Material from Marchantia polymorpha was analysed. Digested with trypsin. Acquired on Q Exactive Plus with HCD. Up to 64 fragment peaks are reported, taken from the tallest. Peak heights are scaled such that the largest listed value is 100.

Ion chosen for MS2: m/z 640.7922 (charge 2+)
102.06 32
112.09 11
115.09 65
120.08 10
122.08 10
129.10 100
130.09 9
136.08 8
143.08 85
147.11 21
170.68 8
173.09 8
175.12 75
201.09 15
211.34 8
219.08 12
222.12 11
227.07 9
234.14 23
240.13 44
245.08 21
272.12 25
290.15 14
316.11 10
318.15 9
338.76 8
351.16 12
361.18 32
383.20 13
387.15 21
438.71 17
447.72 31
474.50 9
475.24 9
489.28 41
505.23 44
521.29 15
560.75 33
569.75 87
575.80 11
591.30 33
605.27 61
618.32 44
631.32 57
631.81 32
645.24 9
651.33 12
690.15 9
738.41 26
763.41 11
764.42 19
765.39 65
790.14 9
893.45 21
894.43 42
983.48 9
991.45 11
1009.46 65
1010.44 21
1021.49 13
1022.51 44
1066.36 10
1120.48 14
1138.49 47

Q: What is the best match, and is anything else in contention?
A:
- AAEDEFEKADR, 99%

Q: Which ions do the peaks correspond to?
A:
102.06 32 imm. E
112.09 11 imm. R-NH3
115.09 65 a2
120.08 10 imm. F
122.08 10 n/a
129.10 100 n/a
130.09 9 n/a
136.08 8 n/a
143.08 85 b2
147.11 21 n/a
170.68 8 n/a
173.09 8 int. AE-CO
175.12 75 y1
201.09 15 int. AE
211.34 8 n/a
219.08 12 n/a
222.12 11 n/a
227.07 9 int. ED-H2O
234.14 23 n/a
240.13 44 n/a
245.08 21 int. ED
272.12 25 b3
290.15 14 y2
316.11 10 n/a
318.15 9 n/a
338.76 8 n/a
351.16 12 n/a
361.18 32 y3
383.20 13 y6 2+
387.15 21 b4
438.71 17 y7-H2O 2+
447.72 31 y7 2+
474.50 9 n/a
475.24 9 n/a
489.28 41 y4
505.23 44 y8 2+
521.29 15 n/a
560.75 33 y9-H2O 2+
569.75 87 y9 2+
575.80 11 n/a
591.30 33 n/a
605.27 61 y10 2+
618.32 44 y5
631.32 57 n/a
631.81 32 n/a
645.24 9 b6-H2O
651.33 12 n/a
690.15 9 n/a
738.41 26 n/a
763.41 11 n/a
764.42 19 n/a
765.39 65 y6
790.14 9 n/a
893.45 21 n/a
894.43 42 y7
983.48 9 n/a
991.45 11 b9
1009.46 65 y8
1010.44 21 n/a
1021.49 13 n/a
1022.51 44 n/a
1066.36 10 n/a
1120.48 14 y9-H2O
1138.49 47 y9

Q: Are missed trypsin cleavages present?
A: The missed-cleavage count is 1, with no cut after K8.

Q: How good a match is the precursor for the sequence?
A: Expected m/z 640.7913; deviation +1.4 ppm.

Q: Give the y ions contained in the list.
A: y1, y2, y3, y4, y5, y6, y7, y8, y9 and y10.

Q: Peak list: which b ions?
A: b2, b3, b4 and b9.